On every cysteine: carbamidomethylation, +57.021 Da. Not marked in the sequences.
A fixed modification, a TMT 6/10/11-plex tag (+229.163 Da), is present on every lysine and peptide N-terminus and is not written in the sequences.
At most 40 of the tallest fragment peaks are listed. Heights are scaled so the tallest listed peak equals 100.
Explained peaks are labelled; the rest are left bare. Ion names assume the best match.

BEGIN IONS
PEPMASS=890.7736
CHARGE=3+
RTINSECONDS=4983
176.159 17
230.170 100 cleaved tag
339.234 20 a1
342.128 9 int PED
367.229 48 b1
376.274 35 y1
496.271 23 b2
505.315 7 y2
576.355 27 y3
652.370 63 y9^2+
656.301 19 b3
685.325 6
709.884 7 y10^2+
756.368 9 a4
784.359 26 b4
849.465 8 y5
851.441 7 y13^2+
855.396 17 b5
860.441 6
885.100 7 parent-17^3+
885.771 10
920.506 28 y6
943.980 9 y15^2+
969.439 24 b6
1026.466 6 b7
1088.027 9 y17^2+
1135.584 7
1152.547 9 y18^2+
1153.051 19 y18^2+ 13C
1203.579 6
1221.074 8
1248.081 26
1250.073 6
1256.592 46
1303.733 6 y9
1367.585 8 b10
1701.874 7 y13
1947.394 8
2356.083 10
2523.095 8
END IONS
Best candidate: HECQANGPEDLNRACIAEK
Conf.: secure
Mods: only the fixed ones; Formula: C104[13C]8H182N32[15N]2O37S2; Calculated monoisotopic mass: 2669.3056 Da; Error: -2.5 ppm; Explained intensity: 77%; Cleavages seen: 14 of 18; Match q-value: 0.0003; Protein: Destrin (DSTN, P60981); Protein positions: 133-151; Neutral mass: 2669.299 Da; Order not fixed by the main ion series: P8-E9, L11-R13, C15-I16

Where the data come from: Taxon: Homo sapiens. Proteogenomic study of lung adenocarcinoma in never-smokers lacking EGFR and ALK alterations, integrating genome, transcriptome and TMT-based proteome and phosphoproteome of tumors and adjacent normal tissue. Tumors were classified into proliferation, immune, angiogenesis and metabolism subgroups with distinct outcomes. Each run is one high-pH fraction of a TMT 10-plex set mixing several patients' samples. Experimental condition: material: lung tissue; clinical group: never-smoker lung adenocarcinoma without EGFR or ALK alteration; extract: tryptic peptides, high-pH reversed-phase fraction, global proteome; fraction: 12. The digesting enzyme was trypsin. Which instrument and fragmentation? Q Exactive and HCD.